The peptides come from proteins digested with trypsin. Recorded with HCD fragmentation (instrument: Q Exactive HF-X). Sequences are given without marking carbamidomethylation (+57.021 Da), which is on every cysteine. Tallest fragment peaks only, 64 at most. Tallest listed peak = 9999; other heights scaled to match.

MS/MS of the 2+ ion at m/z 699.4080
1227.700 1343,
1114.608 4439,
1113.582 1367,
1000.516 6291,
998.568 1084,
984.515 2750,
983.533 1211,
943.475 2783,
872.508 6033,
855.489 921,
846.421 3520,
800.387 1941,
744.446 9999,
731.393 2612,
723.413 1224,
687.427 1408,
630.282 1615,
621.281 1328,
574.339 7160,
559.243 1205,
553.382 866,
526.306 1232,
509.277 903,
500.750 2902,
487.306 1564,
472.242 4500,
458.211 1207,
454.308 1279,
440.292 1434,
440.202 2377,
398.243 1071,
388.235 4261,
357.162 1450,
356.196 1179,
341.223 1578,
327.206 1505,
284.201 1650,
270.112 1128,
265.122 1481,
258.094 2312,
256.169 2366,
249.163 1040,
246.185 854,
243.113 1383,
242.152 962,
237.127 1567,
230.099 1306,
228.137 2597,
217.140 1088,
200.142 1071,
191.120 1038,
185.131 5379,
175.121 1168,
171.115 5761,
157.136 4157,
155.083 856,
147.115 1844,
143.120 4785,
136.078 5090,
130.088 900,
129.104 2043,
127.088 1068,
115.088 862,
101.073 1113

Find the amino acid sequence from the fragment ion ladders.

Charge 2+ and m/z 699.4080 put the neutral mass of the precursor at 1396.801 Da.

y series, C-terminal residue first, counted from water plus a proton (19.018):
y1 175.121: +156.103 = R
y ion 388.235: +213.114 = a mass that would fit G + R, or N + V
y ion 487.306: +99.071 = V
y ion 574.339: +87.033 = S
y ion 687.427: +113.088 = L/I
y ion 744.446: +57.019 = G
y ion 872.508: +128.062 = Q
y ion 1114.608: +242.100 = a mass that would fit N + Q
y ion 1227.700: +113.092 = L/I
MH+ exceeds the last y ion by 170.11, corresponding to a mass that would fit A + V, or G + L/I

Starting from a proton (1.007), the b series reads from the N-terminus:
b2 171.115: +170.108 = a mass that would fit A + V, or G + L/I
b3 284.201: +113.086 = L/I
b4 398.243: +114.042 = N
b5 526.306: +128.063 = Q

Reading, N- to C-terminus: {170.108}LNQQGLSV{213.114}R (unresolved stretches are given as masses). Mass does not tell L from I, so L stands for either.

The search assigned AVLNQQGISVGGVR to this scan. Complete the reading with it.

170.108 = AV (calculated 170.106)
213.114 = GGV (calculated 213.111)
Total: 1396.779 Da calculated, 1396.801 Da from the precursor.

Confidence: near certain
Marked peaks: 744.446 y8, 574.339 y6, 872.508 y9, 171.115 b2, 143.120 a2, 1114.608 y11, 388.235 y4, 284.201 b3, 487.306 y5, 327.206 VLN internal, 687.427 y7, 1227.700 y12, 526.306 b5, 983.533 y10-NH3, 356.196 LNQ internal, 175.121 y1, 101.073 immonium Q, 398.243 b4, 509.277 b5-NH3